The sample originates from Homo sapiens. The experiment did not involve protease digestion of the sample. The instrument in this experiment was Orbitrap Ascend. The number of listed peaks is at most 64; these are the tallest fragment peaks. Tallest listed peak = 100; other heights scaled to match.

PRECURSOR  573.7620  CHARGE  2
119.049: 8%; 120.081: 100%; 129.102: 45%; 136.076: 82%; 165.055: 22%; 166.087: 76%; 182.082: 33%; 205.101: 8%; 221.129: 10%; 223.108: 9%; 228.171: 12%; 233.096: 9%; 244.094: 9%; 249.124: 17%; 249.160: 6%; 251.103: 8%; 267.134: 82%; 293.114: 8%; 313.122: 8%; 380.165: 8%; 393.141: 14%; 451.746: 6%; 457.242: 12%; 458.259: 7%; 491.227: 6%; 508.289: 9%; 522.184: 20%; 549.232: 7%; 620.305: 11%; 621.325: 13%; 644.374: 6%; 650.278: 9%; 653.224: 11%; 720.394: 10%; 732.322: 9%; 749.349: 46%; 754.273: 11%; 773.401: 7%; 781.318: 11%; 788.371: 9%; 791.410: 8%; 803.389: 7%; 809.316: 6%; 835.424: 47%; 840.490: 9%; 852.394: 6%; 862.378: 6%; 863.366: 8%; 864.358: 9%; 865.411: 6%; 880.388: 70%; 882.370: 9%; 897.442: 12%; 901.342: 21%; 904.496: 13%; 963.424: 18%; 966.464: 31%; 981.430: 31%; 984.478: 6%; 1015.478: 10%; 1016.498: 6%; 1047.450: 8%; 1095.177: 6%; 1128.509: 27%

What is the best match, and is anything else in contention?
VKNDYEMTF
Est. probability: 99%

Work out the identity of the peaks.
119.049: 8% [none]; 120.081: 100% [imm F]; 129.102: 45% [none]; 136.076: 82% [imm Y]; 165.055: 22% [none]; 166.087: 76% [y1]; 182.082: 33% [none]; 205.101: 8% [internal MT-CO]; 221.129: 10% [none]; 223.108: 9% [none]; 228.171: 12% [b2]; 233.096: 9% [internal MT]; 244.094: 9% [none]; 249.124: 17% [y2-H2O]; 249.160: 6% [none]; 251.103: 8% [none]; 267.134: 82% [y2]; 293.114: 8% [internal YE]; 313.122: 8% [none]; 380.165: 8% [y3-H2O]; 393.141: 14% [internal NDY]; 451.746: 6% [none]; 457.242: 12% [b4]; 458.259: 7% [none]; 491.227: 6% [b8 2+]; 508.289: 9% [none]; 522.184: 20% [internal NDYE]; 549.232: 7% [none]; 620.305: 11% [b5]; 621.325: 13% [none]; 644.374: 6% [none]; 650.278: 9% [none]; 653.224: 11% [none]; 720.394: 10% [none]; 732.322: 9% [b6-NH3]; 749.349: 46% [b6]; 754.273: 11% [none]; 773.401: 7% [none]; 781.318: 11% [none]; 788.371: 9% [none]; 791.410: 8% [none]; 803.389: 7% [none]; 809.316: 6% [none]; 835.424: 47% [none]; 840.490: 9% [none]; 852.394: 6% [a7]; 862.378: 6% [b7-H2O]; 863.366: 8% [b7-NH3]; 864.358: 9% [none]; 865.411: 6% [none]; 880.388: 70% [b7]; 882.370: 9% [none]; 897.442: 12% [none]; 901.342: 21% [y7-H2O]; 904.496: 13% [none]; 963.424: 18% [b8-H2O]; 966.464: 31% [none]; 981.430: 31% [b8]; 984.478: 6% [none]; 1015.478: 10% [none]; 1016.498: 6% [none]; 1047.450: 8% [y8]; 1095.177: 6% [none]; 1128.509: 27% [none]
Probably mixed in: YSEKIVDMY, charge 2, m/z 574.27; its peaks: 182.082 y1 | 251.103 b2 | 313.122 y2 | 621.325 b5 | 720.394 b6 | 835.424 b7 | 897.442 y7 | 966.464 b8 | 984.478 y8